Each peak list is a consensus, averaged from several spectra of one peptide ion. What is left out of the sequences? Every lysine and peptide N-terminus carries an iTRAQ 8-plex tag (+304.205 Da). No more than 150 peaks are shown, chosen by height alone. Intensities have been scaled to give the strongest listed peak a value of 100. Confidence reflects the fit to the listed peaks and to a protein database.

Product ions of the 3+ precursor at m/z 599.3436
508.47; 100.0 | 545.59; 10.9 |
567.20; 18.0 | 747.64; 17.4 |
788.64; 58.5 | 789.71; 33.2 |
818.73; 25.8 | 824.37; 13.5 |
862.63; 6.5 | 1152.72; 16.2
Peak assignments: 508.47 [y2] | 567.20 [b7-18^2] | 788.64 [b4] | 789.71 [b4 M+1]
Assignment: LEQLFSEHGK 60%

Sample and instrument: organism=Arabidopsis thaliana. The data were collected using CID fragmentation. Fragment masses are of low resolution, good to about 0.5 m/z.